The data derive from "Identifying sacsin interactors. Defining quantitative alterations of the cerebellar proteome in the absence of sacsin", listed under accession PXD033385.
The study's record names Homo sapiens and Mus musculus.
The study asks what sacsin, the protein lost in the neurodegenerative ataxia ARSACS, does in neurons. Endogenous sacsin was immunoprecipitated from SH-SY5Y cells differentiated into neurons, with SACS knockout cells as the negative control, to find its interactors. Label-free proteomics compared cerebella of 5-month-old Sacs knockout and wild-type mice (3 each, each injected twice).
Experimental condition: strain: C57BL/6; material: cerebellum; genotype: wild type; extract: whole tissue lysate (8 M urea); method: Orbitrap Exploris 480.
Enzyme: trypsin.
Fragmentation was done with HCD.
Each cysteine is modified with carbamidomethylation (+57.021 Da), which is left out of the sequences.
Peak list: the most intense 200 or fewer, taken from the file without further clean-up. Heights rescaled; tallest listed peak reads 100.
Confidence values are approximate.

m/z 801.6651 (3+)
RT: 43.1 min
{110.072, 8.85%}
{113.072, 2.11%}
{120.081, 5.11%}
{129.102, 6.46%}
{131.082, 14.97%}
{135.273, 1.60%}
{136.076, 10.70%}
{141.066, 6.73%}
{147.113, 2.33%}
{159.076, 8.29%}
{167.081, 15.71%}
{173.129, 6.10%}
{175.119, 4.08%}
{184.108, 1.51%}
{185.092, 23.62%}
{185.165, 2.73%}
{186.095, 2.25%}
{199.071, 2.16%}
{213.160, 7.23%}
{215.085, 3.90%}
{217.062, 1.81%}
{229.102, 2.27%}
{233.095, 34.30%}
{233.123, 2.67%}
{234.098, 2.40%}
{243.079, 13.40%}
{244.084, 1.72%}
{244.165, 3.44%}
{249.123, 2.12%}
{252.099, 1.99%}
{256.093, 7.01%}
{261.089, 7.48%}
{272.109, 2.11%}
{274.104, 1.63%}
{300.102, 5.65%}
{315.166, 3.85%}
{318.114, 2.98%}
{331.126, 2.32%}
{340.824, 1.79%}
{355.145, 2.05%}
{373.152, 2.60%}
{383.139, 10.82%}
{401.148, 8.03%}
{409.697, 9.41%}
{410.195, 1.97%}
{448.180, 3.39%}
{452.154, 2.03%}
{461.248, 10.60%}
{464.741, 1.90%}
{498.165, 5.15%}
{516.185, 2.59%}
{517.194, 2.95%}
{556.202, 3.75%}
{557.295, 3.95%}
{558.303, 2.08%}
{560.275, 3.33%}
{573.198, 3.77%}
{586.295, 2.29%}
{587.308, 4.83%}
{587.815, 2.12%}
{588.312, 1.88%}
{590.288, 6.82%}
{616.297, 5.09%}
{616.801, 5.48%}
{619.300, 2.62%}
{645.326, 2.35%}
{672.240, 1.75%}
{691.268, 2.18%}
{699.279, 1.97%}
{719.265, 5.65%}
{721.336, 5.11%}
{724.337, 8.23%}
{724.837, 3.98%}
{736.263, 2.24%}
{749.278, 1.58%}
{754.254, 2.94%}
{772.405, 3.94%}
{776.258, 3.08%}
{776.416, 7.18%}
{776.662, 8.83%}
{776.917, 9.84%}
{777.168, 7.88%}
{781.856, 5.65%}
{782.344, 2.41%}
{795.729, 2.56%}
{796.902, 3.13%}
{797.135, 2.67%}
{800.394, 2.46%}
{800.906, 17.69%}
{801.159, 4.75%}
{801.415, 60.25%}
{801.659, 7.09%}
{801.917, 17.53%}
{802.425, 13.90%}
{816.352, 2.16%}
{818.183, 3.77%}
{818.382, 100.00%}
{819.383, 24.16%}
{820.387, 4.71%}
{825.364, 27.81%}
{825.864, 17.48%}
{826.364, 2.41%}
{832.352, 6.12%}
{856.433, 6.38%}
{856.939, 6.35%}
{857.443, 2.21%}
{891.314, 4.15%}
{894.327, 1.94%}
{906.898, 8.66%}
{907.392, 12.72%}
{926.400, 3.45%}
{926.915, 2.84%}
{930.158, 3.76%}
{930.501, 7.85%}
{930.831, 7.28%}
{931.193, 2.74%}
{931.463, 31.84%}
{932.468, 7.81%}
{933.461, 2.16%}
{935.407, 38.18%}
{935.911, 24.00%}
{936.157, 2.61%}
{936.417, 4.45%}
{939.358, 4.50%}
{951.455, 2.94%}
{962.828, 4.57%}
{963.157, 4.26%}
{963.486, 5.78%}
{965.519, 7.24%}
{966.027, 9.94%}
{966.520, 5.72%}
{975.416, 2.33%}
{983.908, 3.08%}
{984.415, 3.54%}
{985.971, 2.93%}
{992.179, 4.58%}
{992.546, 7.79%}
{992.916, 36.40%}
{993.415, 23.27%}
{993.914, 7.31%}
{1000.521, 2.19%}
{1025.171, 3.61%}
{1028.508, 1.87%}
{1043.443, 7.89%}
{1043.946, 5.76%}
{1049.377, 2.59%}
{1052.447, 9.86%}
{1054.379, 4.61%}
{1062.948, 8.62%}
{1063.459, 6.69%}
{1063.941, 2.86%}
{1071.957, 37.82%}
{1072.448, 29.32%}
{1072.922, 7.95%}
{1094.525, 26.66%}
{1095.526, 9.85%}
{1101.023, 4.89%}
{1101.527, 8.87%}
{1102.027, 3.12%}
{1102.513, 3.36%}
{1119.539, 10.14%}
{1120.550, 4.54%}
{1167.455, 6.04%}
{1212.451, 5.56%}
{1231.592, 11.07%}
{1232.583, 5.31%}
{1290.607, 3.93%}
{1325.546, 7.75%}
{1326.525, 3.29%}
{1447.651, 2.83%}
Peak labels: 175.119 is y1, 461.248 is y4, 590.288 is y5, 721.336 is y6, 818.382 is y7, 409.697 is y7++, 931.463 is y8, 1094.525 is y9, 1231.592 is y10, 616.297 is y10++, 1447.651 is y12, 724.337 is y12++, 781.856 is y13++, 825.364 is y14++, 906.898 is y15++, 935.407 is y16++, 992.916 is y17++, 1043.443 is y18++, 1071.957 is y19++, 261.089 is b2, 318.114 is b3, 816.352 is y14-H2O++, 926.400 is y16-H2O++, 983.908 is y17-H2O++, 1062.948 is y19-H2O++, 243.079 is b2-H2O, 300.102 is b3-H2O, 401.148 is b4-H2O, 573.198 is b6-H2O, 736.263 is b7-H2O, 233.095 is a2, 131.082 is int(GT-CO), 141.066 is int(GT-H2O), 159.076 is int(GT), 229.102 is int(PM), 256.093 is int(GTD-H2O), 274.104 is int(GTD), 331.126 is int(GTDG), 110.072 is imm(H), 136.076 is imm(Y), 234.098 is a2 M+1, 244.084 is b2-H2O M+1, 410.195 is y7++ M+1, 616.801 is y10++ M+1, 724.837 is y12++ M+1, 819.383 is y7 M+1, 820.387 is y7 M+2, 825.864 is y14++ M+1, 826.364 is y14++ M+2, 907.392 is y15++ M+1, 932.468 is y8 M+1, 935.911 is y16++ M+1, 936.417 is y16++ M+2, 984.415 is y17-H2O++ M+1, 993.415 is y17++ M+1, 993.914 is y17++ M+2, 1043.946 is y18++ M+1, 1063.459 is y19-H2O++ M+1, 1095.526 is y9 M+1
Putative peptide: EMGTDGYSDSEHYLPMEGQTR
Confidence in the match: 99%
Mods: none; Formula: C99H147N27O39S2; Calculated mass: 2401.9791 Da; Error: -2.3 ppm; Share of listed intensity explained: 54%; Backbone bonds with an ion: 16 of 20; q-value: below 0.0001; Order taken from the database: E1-M2, S10-E11, G18-T20